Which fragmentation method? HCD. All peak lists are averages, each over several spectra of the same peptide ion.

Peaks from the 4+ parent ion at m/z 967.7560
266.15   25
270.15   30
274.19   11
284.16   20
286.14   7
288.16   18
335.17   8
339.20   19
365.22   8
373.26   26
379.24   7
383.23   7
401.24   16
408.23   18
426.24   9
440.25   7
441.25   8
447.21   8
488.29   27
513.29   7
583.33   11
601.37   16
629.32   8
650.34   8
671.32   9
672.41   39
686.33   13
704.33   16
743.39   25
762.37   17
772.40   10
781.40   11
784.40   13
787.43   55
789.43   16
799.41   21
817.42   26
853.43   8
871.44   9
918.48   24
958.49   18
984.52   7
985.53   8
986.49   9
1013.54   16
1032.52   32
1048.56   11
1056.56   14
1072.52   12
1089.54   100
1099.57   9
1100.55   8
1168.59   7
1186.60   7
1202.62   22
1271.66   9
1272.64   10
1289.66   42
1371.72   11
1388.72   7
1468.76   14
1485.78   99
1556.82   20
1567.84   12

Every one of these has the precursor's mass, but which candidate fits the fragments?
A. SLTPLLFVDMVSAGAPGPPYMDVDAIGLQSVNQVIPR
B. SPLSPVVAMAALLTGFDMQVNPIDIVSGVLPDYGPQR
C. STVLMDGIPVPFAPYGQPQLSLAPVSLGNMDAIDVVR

The answer is C, STVLMDGIPVPFAPYGQPQLSLAPVSLGNMDAIDVVR.

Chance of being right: 0.99
Peaks accounted for:
y_10 1089.54
y_14 1485.78
y_7 787.43
y_12 1289.66
y_6 672.41
y_9 1032.52
b_3-18 270.15
y_4 488.29
y_3 373.26
b_8 817.42
y_14(2+) 743.39
internal PVS-18 266.15
y_8 918.48
y_11 1202.62
b_8-18 799.41
y_15 1556.82
internal PVS 284.16
internal PQL 339.20
b_3 288.16
b_7 704.33
b_4 401.24
y_5 601.37
a_8 789.43
b_10 1013.54
y_14-17 1468.76
y_10-17 1072.52
y_2 274.19
y_12-17 1272.64
internal PQLS 426.24
internal PYGQPQ 671.32
internal PVPF 441.25
a_10 985.53
b_4-18 383.23
internal DGI 286.14
y_13 1388.72